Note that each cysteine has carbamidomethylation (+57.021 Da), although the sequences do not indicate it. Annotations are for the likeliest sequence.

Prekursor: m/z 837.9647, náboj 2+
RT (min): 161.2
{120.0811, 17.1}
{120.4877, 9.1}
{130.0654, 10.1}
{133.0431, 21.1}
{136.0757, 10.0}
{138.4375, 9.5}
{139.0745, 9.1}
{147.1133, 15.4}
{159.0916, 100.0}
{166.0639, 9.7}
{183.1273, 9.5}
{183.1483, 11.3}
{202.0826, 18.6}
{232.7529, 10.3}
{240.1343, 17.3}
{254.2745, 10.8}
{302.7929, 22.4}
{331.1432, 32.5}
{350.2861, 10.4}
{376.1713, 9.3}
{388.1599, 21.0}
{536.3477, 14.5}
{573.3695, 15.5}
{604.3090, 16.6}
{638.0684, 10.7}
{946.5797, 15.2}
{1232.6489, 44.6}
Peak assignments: Imm-W (159.0916) | b(3) (388.1599) | b(2) (202.0826) | y(1) (147.1133) | y(8) (946.5797) | y(4) (536.3477) | Imm-Y (136.0757)
Possible identities: {"SNWLNNPITVYLIK": 0.90}
Chemical formula: C79H123N19O21; Calculated monoisotopic mass: 1673.9141 Da; Precursor mass error: +0.5 ppm; Matched intensity: 39%; Bonds covered: 5 of 13

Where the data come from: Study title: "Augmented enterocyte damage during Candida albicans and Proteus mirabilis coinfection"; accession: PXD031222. The study covers Candida albicans and Proteus mirabilis HI4320. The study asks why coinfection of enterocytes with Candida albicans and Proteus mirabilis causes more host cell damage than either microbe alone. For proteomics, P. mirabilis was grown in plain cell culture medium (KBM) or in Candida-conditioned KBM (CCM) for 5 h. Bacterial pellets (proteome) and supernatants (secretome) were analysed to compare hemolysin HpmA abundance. Recorded for this sample: strain: HI4320; medium: KBM cell culture medium; treatment: none (unconditioned medium); time: 5 h. enzyme=trypsin. Acquisition was done on Q Exactive HF.